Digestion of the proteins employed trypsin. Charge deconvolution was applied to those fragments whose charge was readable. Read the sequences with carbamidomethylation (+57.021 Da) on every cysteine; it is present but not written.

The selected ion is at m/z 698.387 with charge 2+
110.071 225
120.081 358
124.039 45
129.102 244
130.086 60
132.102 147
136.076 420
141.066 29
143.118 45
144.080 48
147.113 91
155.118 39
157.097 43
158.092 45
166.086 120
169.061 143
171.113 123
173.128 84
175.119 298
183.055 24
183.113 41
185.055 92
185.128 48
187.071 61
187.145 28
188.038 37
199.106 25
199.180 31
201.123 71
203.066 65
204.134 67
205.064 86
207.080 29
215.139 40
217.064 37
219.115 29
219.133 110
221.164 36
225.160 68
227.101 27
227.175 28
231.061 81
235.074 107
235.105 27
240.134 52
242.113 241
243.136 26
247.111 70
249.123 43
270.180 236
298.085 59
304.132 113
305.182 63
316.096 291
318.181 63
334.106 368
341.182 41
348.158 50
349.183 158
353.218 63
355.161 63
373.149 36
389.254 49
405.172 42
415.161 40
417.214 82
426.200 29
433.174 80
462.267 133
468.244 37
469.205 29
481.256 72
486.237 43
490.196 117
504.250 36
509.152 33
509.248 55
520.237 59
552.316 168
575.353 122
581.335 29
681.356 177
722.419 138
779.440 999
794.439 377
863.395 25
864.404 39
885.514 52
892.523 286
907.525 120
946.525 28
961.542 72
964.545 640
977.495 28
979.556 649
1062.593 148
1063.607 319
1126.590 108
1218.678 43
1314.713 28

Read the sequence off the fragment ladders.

With m/z 698.387 and charge 2+, the precursor has a neutral mass of 1394.759 Da.

In the y series, reading runs from the C-terminus and begins at water plus a proton (19.018):
y1 175.119: +156.101 = R
y3 349.183: +174.064 = tentatively S + S
y4 462.267: +113.084 = L/I
y5 575.353: +113.086 = L/I
y6 722.419: +147.066 = F
y7 779.440: +57.021 = G
y8 892.523: +113.083 = L/I
y9 979.556: +87.033 = S
y10 1126.590: +147.034 = M(+15.99)
What is left from the last y ion to MH+: 269.18 = possibly L/I + R (order not shown)

Beginning at a proton (1.007), read the b ions from the N-terminus:
b2 171.113: +170.106 = possibly A + V, or G + L/I (order not shown)
b3 270.180: +99.067 = V
b4 417.214: +147.034 = M(+15.99)
b5 504.250: +87.036 = S

Reading, N- to C-terminus: <gap 170.106>VM(ox)SLGFLL<gap 174.064>R (unresolved stretches are given as masses). Any L could be I.

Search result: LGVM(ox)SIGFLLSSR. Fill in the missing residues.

Gap 170.106 -> LG (170.106)
Gap 174.064 -> SS (174.064)
The peptide's calculated mass is 1394.759 Da.

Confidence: very high
Fragment assignments:
120.08 Imm-F
143.12 a2
158.09 y1-17
171.11 b2
175.12 y1
270.18 b3
304.13 internal-GVM(ox)
318.18 internal-IGF
348.16 internal-M(ox)SI
349.18 y3
353.22 b4-64
417.21 b4
462.27 y4
486.24 b5-18
504.25 b5
575.35 y5
722.42 y6
779.44 y7
892.52 y8
961.54 y9-18
979.56 y9
1062.59 y10-64
1126.59 y10
1218.68 y12-64